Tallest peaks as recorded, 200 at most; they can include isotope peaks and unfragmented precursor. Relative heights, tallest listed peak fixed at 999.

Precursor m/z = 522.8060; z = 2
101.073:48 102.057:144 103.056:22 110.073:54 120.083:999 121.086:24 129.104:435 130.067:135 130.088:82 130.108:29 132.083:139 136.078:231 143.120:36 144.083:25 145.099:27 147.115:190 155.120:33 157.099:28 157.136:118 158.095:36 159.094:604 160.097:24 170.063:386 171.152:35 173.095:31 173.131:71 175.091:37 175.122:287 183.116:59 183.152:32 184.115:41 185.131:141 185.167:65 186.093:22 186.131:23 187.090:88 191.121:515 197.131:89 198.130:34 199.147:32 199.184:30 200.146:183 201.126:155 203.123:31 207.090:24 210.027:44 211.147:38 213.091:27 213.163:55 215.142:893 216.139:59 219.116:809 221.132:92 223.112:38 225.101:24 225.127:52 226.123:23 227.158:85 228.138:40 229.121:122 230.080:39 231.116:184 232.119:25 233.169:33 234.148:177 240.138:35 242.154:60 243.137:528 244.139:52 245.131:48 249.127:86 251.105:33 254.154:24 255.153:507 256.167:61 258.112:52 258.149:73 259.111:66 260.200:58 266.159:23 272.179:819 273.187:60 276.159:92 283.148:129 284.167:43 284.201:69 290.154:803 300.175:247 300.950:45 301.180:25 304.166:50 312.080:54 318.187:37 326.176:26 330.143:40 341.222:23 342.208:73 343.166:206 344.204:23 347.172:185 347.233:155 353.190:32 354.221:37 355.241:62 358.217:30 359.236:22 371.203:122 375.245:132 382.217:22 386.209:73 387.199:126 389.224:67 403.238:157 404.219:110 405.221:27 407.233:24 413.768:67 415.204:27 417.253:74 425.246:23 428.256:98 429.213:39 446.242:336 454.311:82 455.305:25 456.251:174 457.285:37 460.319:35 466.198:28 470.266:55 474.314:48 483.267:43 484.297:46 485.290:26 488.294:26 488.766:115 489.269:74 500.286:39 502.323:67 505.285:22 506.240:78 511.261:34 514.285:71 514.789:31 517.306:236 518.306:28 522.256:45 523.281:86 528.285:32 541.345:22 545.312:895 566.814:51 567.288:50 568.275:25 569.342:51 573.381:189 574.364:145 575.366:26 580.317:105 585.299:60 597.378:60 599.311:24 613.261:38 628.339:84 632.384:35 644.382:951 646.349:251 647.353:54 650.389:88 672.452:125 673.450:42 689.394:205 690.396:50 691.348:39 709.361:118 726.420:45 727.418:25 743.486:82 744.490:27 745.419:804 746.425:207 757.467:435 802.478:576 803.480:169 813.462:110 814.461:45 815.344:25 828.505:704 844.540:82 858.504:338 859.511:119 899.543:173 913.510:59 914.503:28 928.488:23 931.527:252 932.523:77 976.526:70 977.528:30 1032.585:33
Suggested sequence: LELDNIISK
Chance of being right: 99%
Monoisotopic mass: 1043.5863 Da | Neutral mass: 1043.597 Da
Assignments:
ion	m/z
y1	147.115
y2	234.148
y3	347.233
y4	460.319
y5	574.364
y6	689.394
y7	802.478
y8	931.527
b2	243.137
b5	585.299
y1-H2O	129.104
y1-NH3	130.088
y2-H2O	216.139
y8-H2O	913.510
b2-H2O	225.127
b5-H2O	567.288
b5-NH3	568.275
a2	215.142
E immonium	102.057
y1-H2O iso1	130.108
b2 iso1	244.139
y5 iso1	575.366
y6 iso1	690.396
y7 iso1	803.480
y8 iso1	932.523
Probably co-isolated: WLVELQEK [z=2] - y2 276.159, b2 300.175, y3 404.219, y4 517.306, b4 528.285, y5 646.349, y6 745.419, y7 858.504

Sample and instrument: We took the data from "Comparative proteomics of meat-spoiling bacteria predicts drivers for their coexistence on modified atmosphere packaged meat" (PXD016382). Sample conditions: material: bacterial cells; medium: meat simulation medium; time: exponential growth phase. For digestion, trypsin was used. Mass spectrometer: Q Exactive HF-X. Fragmentation method: HCD.